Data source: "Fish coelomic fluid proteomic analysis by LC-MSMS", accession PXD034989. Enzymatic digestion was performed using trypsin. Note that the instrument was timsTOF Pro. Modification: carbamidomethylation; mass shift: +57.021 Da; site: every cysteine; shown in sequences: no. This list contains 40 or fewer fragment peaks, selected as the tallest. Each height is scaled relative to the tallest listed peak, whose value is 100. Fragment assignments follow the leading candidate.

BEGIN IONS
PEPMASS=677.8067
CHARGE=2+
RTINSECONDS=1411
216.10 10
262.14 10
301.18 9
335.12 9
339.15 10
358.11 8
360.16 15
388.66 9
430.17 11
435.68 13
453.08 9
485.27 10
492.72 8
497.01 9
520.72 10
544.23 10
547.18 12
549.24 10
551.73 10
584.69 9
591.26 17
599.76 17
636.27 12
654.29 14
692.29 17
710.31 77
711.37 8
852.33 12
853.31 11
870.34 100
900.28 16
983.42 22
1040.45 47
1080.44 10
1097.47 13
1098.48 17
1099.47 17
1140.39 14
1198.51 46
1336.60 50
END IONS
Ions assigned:
262.14	y(2)
710.31	y(6)
870.34	y(7)
435.68	y(7)(2+)
983.42	y(8)
1040.45	y(9)
520.72	y(9)(2+)
1097.47	y(10)
549.24	y(10)(2+)
1198.51	y(11)
599.76	y(11)(2+)
485.27	b(6)
636.27	y(5)-NH3
852.33	y(7)-H2O
853.31	y(7)-NH3
1080.44	y(10)-NH3
591.26	y(11)-NH3(2+)
1098.48	y(10)+i
Leading candidate: GVTGGLCGNYNDK
ID confidence: 99%
Lower-ranked matches: none
Formula: C55H87N17O21S
Calculated mass: 1353.5983 Da
Precursor error: +0.4 ppm
Explained intensity: 62%
Bond coverage: 7 of 12
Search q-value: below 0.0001